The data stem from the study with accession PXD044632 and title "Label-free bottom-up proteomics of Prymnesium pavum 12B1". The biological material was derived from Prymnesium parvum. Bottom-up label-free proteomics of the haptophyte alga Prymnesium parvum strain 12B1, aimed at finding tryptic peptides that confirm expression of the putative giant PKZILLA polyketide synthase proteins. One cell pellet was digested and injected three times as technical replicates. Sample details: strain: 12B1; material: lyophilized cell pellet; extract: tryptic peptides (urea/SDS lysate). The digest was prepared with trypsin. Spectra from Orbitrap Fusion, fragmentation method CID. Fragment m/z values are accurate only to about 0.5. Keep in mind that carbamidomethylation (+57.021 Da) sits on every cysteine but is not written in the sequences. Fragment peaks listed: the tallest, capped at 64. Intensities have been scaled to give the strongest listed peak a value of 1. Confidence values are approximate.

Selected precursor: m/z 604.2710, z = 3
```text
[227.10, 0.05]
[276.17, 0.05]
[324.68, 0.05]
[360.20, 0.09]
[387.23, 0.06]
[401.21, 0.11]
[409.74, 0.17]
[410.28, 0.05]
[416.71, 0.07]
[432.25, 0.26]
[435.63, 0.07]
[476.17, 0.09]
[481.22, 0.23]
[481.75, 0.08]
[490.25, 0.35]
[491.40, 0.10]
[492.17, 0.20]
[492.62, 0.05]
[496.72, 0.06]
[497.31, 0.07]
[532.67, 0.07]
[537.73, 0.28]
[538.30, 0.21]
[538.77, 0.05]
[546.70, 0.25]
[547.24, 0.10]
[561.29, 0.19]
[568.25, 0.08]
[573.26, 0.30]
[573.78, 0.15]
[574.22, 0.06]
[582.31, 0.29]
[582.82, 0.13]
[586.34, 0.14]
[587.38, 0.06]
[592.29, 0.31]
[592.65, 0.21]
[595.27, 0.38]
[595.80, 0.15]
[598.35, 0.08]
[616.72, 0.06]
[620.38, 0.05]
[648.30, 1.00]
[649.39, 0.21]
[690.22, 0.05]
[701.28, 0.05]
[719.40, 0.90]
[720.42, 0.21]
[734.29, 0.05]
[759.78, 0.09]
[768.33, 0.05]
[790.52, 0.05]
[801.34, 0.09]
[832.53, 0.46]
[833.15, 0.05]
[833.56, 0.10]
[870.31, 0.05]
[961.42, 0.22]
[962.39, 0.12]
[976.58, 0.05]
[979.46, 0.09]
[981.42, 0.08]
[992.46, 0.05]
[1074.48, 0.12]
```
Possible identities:
1) EYQHNFCLASEGVEK - very high
Calculated mass: 1809.7992 Da | Bonds covered: 7 of 14 | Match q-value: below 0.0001 | Source protein: Uncharacterized protein (AB1Y20_023197, A0AB34JER7) | Location: 1283-1297 | Taxon: Prymnesium parvum
Ion assignments: 276.17: y2 +EK; 432.25: y4 +GV; 561.29: y5 +E; 648.30: y6 +S; 324.68: y6(2+); 719.40: y7 +A; 360.20: y7(2+); 832.53: y8 +L; 416.71: y8(2+); 992.46: y9 +C; 496.72: y9(2+); 410.28: b6(2+); 979.46: b7 +C; 490.25: b7(2+); 546.70: b8(2+) +L; 582.31: b9(2+) +A; 690.22: b11(2+) +SE; 768.33: b13(2+) +GV; 801.34: b6-H2O; 481.22: b7-H2O(2+); 1074.48: b8-H2O; 537.73: b8-H2O(2+); 573.26: b9-H2O(2+); 616.72: b10-H2O(2+); 598.35: precursor-H2O(3+); 649.39: y6 iso1; 720.42: y7 iso1